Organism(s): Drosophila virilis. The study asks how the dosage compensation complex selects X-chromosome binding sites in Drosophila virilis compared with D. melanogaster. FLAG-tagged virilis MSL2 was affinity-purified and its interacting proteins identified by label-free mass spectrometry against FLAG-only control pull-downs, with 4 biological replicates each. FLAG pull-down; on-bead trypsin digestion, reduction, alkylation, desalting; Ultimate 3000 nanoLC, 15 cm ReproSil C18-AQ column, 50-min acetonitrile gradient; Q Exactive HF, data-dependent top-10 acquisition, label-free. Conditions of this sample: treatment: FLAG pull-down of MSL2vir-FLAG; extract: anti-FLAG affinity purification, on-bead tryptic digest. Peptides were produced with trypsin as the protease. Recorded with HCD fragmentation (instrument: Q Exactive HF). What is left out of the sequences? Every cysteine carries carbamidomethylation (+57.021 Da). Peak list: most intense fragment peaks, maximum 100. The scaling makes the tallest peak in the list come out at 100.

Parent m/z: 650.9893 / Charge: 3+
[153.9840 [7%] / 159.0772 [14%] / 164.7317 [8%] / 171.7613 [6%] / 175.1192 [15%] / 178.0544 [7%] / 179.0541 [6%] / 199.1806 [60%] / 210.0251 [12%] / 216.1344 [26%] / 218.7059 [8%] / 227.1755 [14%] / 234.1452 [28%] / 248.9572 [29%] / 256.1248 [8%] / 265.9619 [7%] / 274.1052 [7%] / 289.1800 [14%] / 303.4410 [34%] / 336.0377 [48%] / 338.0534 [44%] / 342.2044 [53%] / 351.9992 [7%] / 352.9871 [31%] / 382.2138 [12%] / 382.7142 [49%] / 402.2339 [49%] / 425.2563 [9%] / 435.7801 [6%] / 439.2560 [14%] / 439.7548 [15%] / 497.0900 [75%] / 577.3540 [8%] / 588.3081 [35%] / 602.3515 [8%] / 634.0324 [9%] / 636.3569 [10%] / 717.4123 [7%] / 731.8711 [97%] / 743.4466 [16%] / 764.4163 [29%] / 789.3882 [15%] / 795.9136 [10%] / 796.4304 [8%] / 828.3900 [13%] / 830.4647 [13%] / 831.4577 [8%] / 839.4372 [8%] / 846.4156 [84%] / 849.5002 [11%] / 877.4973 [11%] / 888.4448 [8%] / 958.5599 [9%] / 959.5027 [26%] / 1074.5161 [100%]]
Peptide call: SADSKGTEPLSDADFVRR
Estimated confidence: very likely, 90%
Chemical formula: C81H131N25O31; Theoretical neutral mass: 1949.9443 Da; Share of listed intensity explained: 18%; Bond coverage: 8 of 17; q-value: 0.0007; Source protein: Male-specific lethal 1 (Dvir\msl-1, B4LSK2); Neutral mass: 1949.946 Da; Stretches of unproven order: S1-A2, G6-E8, P9-D12, A13-D14, F15-R17
Fragment annotation: 175.1192 [y1+]; 577.3540 [y4+]; 289.1800 [y4++]; 382.2138 [y6++]; 588.3081 [y10++]; 731.8711 [y13++]; 795.9136 [y14++]; 839.4372 [y15++]; 159.0772 [b2+]; 274.1052 [b3+]; 888.4448 [y16-NH3++]